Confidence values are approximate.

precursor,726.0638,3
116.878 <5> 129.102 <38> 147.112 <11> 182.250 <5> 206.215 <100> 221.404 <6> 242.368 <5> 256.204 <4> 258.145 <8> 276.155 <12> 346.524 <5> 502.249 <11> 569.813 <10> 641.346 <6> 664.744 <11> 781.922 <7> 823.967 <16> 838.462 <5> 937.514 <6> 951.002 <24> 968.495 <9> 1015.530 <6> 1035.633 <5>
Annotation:
| m/z | ion |
|---|---|
| 147.112 | y1 |
| 276.155 | y2 |
| 502.249 | y4 |
| 569.813 | y10²⁺ |
| 951.002 | b17²⁺ |
| 1015.530 | b18²⁺ |
| 129.102 | y1-H2O |
| 258.145 | y2-H2O |
Leading candidate: LKVPGREEEVRPGNIPEEK [low, 60%]

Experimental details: The sample was obtained from Pyrococcus furiosus. Experimental condition: strain: HisOnly; material: His-tag affinity eluate from cell lysate; genotype: plasmid expressing 6xHis-tag only; treatment: pulldown bait: His-tag only (control); time: 12 hours growth; medium: half-strength SME with yeast extract, peptone, pyruvate; setting: 95 °C, anaerobic. Digest: trypsin. Instrument of acquisition: Q Exactive HF.